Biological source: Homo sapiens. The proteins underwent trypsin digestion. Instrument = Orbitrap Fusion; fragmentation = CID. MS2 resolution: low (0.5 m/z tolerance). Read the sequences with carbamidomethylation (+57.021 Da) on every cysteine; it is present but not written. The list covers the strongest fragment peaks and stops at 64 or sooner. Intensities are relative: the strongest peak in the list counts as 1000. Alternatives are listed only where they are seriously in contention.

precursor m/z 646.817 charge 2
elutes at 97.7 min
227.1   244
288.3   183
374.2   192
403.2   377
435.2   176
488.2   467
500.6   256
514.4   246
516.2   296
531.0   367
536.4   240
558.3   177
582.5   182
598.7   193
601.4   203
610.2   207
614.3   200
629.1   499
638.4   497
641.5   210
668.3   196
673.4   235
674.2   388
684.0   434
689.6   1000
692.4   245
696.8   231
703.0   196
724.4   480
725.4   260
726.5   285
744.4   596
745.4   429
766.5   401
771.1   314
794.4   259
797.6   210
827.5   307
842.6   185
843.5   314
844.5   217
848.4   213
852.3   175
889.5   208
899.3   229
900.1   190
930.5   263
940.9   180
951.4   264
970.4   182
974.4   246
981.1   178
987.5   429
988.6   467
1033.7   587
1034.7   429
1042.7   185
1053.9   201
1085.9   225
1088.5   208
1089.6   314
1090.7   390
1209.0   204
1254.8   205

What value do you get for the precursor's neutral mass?
The calculation (m/z − 1.00728) × 2 returns 1291.619 Da.

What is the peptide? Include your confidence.
1. GFTGSVADLAFAH	firm

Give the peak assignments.
y2 = 227.1; y3 = 374.2; y5 = 558.3; y6 = 673.4; y7 = 744.4; y8 = 843.5; y9 = 930.5; y10 = 987.5; y11 = 1088.5; b9 = 848.4; b3-H2O = 288.3; y8 isotope = 844.5

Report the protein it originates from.
Enhancer of mRNA-decapping protein 4 (EDC4, Q6P2E9), residues 174 to 186.

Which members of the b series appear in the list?
b9.